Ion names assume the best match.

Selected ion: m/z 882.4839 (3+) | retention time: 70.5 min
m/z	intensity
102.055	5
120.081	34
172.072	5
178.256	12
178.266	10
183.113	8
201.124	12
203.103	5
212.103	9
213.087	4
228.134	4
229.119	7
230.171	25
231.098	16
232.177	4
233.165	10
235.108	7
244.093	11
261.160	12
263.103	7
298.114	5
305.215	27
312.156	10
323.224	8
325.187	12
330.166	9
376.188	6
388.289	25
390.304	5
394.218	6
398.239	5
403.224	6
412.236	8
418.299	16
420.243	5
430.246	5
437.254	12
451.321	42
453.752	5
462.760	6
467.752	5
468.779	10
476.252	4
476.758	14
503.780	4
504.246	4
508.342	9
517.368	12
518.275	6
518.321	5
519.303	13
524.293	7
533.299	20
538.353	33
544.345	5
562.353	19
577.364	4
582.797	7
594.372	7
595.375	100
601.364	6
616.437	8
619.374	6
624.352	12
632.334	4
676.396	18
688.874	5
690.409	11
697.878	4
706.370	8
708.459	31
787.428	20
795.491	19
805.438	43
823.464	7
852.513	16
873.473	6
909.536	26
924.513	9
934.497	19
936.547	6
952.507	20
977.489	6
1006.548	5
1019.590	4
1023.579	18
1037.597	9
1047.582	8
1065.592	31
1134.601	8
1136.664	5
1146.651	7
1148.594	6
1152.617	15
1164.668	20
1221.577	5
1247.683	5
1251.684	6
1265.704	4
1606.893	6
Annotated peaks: 451.321 is y1; 538.353 is y2; 595.375 is y3; 708.459 is y4; 795.491 is y5; 852.513 is y6; 909.536 is y7; 1023.579 is y8; 1152.617 is y9; 1251.684 is y10; 562.353 is b2; 619.374 is b3; 690.409 is b4; 805.438 is b5; 403.224 is b5++; 952.507 is b6; 476.758 is b6++; 1065.592 is b7; 533.299 is b7++; 1164.668 is b8; 1265.704 is b9; 697.878 is b10++; 577.364 is y3-H2O; 1006.548 is y8-NH3; 503.780 is y8-NH3++; 1134.601 is y9-H2O; 544.345 is b2-H2O; 601.364 is b3-H2O; 787.428 is b5-H2O; 394.218 is b5-H2O++; 934.497 is b6-H2O; 467.752 is b6-H2O++; 1047.582 is b7-H2O; 524.293 is b7-H2O++; 1146.651 is b8-H2O; 624.352 is b9-H2O++; 688.874 is b10-H2O++; 102.055 is a1; 924.513 is a6; 1037.597 is a7; 1136.664 is a8; 172.072 is internal NG; 183.113 is internal VT-H2O; 201.124 is internal VT; 203.103 is internal TE-CO; 213.087 is internal TE-H2O; 229.119 is internal EV; 231.098 is internal TE; 233.165 is internal FL-CO; 235.108 is internal DF-CO; 244.093 is internal EN; 261.160 is internal FL; 263.103 is internal DF; 312.156 is internal VTE-H2O; 330.166 is internal VTE; 376.188 is internal DFL; 676.396 is internal K(+304.21)GAD; 120.081 is F immonium; 305.215 is tag ion
Sequence: EK(+304.21)GADFLVTEVENGGSLGSK(+304.21), near certain, 99%
Modifications: a TMTpro tag on K2 and a TMTpro tag on K20 | Calculated mass: 2644.4205 Da | Matched intensity: 72% | Bonds covered: 18 of 19 | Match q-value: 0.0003 | Source protein: Pyruvate kinase PKM (Pkm, P52480) | Location: 187-206 | Taxon: Mus musculus | Neutral mass: 2644.430 Da | Order taken from the database: E1-K2

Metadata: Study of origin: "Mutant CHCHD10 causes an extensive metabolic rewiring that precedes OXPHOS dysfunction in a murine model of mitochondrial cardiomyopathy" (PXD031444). Sample from Mus musculus. Sample conditions: material: heart. Peptides were produced with trypsin as the protease. Instrument and fragmentation method: Orbitrap Fusion Lumos, HCD.